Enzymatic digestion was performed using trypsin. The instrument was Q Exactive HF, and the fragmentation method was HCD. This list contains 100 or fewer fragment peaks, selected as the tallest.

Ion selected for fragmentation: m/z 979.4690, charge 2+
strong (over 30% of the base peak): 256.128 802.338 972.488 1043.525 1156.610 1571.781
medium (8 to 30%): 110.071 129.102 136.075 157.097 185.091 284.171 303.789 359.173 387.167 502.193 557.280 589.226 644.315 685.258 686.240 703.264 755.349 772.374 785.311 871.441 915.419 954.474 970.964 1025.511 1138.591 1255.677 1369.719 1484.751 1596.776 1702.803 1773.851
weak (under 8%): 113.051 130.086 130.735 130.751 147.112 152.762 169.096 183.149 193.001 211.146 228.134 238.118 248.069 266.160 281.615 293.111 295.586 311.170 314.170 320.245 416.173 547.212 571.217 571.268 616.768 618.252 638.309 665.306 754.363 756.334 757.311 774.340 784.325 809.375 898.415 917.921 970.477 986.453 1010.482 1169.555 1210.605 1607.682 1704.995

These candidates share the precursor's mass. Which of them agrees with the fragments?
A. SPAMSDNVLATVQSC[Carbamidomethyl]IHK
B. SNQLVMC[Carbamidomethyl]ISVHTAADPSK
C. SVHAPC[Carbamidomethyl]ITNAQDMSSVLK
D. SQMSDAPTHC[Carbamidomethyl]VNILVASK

A
Matches (b and y ions) = 23 for A, 1 for B, 1 for C and 1 for D.

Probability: 0.90
Labelled peaks: 110.071 [imm(H)], 129.102 [y1-H2O], 130.086 [y1-NH3], 147.112 [y1], 157.097 [a2], 169.096 [int PA], 185.091 [b2], 228.134 [a3], 238.118 [b3-H2O], 248.069 [int SC[Carbamidomethyl]], 256.128 [b3], 266.160 [y2-H2O], 284.171 [y2], 359.173 [a4], 387.167 [b4], 416.173 [int SDNV], 502.193 [int PAMSD], 557.280 [y4], 571.217 [b6-H2O], 589.226 [b6], 644.315 [y5], 685.258 [b7-H2O], 686.240 [b7-NH3], 703.264 [b7], 754.363 [y6-H2O], 755.349 [y6-NH3], 772.374 [y6], 774.340 [a8], 784.325 [b8-H2O], 785.311 [b8-NH3], 802.338 [b8], 871.441 [y7], 915.419 [b9], 954.474 [y8-H2O], 970.477 [prec-H2O++], 970.964 [prec-NH3++], 972.488 [y8], 986.453 [b10], 1025.511 [y9-H2O], 1043.525 [y9], 1138.591 [y10-H2O], 1156.610 [y10], 1169.555 [b12-NH3], 1255.677 [y11], 1369.719 [y12], 1484.751 [y13], 1571.781 [y14], 1702.803 [y15], 1773.851 [y16]